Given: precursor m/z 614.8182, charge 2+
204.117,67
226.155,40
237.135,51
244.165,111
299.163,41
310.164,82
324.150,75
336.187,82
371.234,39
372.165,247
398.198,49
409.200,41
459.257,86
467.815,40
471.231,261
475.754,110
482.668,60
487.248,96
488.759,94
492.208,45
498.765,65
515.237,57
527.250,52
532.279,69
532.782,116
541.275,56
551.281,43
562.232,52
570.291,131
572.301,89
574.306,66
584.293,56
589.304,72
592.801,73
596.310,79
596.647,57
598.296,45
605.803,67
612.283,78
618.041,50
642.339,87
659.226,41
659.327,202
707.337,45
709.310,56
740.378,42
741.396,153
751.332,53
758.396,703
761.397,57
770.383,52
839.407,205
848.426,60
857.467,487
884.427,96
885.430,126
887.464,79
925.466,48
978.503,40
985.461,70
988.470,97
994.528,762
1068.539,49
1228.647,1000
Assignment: FSHVVAENTPK, 99%
Modifications: none
Chemical formula: C55H85N15O17
Precursor mass error: -2.4 ppm
Matched intensity: 49%
Backbone bonds with an ion: 8 of 10
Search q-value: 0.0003
Neutral mass: 1227.622 Da
Ion assignments: {"y_2-18": 226.155, "internal HV": 237.135, "y_2": 244.165, "b_3": 372.165, "y_4": 459.257, "b_4": 471.231, "y_9-18^2": 488.759, "y_10-18^2": 532.279, "y_10-17^2": 532.782, "y_10^2": 541.275, "y_5-18": 570.291, "precursor-18^2": 605.803, "y_6": 659.327, "y_7-18": 740.378, "y_7": 758.396, "b_7": 770.383, "y_8": 857.467, "b_8": 884.427, "b_9": 985.461, "y_9": 994.528}

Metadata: The protein sample was treated with trypsin for digestion. Instrument: timsTOF Pro.